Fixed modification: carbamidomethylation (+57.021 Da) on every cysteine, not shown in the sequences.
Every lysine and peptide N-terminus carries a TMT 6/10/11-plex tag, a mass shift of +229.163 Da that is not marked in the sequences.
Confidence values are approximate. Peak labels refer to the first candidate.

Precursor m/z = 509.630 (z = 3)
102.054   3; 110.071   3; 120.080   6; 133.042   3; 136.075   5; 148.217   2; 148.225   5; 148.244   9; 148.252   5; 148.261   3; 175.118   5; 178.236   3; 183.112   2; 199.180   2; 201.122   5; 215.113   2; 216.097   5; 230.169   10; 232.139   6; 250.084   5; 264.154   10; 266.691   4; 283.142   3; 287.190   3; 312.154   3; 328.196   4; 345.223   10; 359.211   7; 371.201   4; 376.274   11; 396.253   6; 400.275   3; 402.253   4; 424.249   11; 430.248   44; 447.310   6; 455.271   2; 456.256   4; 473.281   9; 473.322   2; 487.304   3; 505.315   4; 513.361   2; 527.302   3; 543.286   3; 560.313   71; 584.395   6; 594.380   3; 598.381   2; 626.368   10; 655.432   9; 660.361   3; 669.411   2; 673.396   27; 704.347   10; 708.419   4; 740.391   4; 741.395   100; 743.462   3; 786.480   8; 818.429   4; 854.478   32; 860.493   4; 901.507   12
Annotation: E immonium 102.054, y1 175.118, int. LS-18 183.112, int. LS 201.122, y2-17 215.113, int. SQ 216.097, tag ion 230.169, y2 232.139, int. PVD 312.154, y3-17 328.196, y3 345.223, b1 359.211, a2 402.253, b2 430.248, y4-18 455.271, y4-17 456.256, y4 473.281, b3 527.302, y5-17 543.286, y5 560.313, b4 626.368, y6 673.396, b5 741.395, y7 786.480, b6 854.478, y8 901.507
Shortlist:
1. EAPVDLLSQIGR (99%)
Modifications: only the fixed ones
Theoretical neutral mass: 1525.8667 Da
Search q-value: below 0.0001
Protein: Transmembrane protein 109 (TMEM109, A0ABI8ANI3)
Order not shown by the fragments: none

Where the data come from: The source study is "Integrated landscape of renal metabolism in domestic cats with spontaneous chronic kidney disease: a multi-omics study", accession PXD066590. The sample material stems from Felis catus. Sample details: material: kidney cortex. The protein sample was treated with trypsin for digestion. MS instrument: Orbitrap Fusion Lumos.